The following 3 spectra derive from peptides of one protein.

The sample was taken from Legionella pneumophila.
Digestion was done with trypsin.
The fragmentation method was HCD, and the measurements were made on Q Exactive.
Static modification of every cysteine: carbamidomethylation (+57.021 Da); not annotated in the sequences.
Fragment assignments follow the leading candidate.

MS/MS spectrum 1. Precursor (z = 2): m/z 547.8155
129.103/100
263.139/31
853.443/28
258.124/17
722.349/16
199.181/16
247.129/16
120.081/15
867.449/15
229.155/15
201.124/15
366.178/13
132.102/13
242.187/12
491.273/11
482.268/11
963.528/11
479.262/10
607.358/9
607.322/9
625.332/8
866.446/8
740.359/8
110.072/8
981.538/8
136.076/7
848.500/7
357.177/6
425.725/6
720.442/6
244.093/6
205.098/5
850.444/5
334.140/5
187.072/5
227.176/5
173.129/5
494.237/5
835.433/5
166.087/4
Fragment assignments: y1 132.102; y2 247.129; y6 625.332; y7 740.359; y8 853.443; y9 981.538; y9++ 491.273; b2 242.187; b5 607.358; b6 720.442; b8 848.500; b9 963.528; b9++ 482.268; y4-H2O 357.177; y6-H2O 607.322; y7-H2O 722.349; y8-H2O 835.433; int. GAD 244.093; int. LDH 366.178; int. LDHL 479.262; imm(H) 110.072
Peptide candidates: {"LKLDHLGADL": "very high, 99%"}

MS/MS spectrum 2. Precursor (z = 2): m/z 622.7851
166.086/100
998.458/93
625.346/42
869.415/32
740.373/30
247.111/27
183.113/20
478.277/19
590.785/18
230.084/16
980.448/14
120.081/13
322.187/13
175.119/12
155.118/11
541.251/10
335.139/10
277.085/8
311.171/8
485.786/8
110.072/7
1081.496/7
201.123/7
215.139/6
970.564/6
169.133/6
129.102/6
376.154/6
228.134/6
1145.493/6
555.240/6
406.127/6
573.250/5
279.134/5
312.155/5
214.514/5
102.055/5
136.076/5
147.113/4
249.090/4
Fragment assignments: y1 175.119; y2 322.187; y4 478.277; y5 625.346; y6 740.373; y7 869.415; y8 998.458; y9 1145.493; y9++ 573.250; b2 247.111; b3 376.154; y8-H2O 980.448; y9-CH4SO 1081.496; y9-CH4SO++ 541.251; b2-CH4SO 183.113; b3-CH4SO 312.155; precursor-CH4SO++ 590.785; int. M(ox)Q(deam)-CO 249.090; int. M(ox)Q(deam) 277.085; int. M(ox)Q(deam)E 406.127; imm(E) 102.055; imm(F) 120.081
Peptide candidates: {"VM(ox)Q(deam)EDFGVFR": "very high, 99%"}

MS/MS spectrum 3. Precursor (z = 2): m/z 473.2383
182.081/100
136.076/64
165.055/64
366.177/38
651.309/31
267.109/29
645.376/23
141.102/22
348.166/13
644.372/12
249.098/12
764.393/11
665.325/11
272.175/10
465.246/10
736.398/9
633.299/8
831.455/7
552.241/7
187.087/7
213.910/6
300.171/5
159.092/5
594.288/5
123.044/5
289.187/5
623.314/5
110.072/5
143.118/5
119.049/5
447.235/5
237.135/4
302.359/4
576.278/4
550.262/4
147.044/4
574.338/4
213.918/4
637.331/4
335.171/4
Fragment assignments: y1 182.081; b2 267.109; b3 366.177; b4 465.246; b5 594.288; b6 651.309; b7 764.393; b2-H2O 249.098; b3-H2O 348.166; b4-H2O 447.235; b5-H2O 576.278; b6-H2O 633.299; a6 623.314; a7 736.398; int. HV 237.135; imm(H) 110.072; imm(Y) 136.076
Peptide candidates: {"EHVVEGLY": "very high, 99%"}

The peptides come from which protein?
Succinate dehydrogenase flavoprotein subunit (sdhA, A0AAN5KTJ4).

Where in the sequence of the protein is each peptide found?
LKLDHLGADL (313-322), EHVVEGLY (376-383), VMQEDFGVFR (467-476).

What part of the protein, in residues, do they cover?
In residues: 28 of 589, or 5%.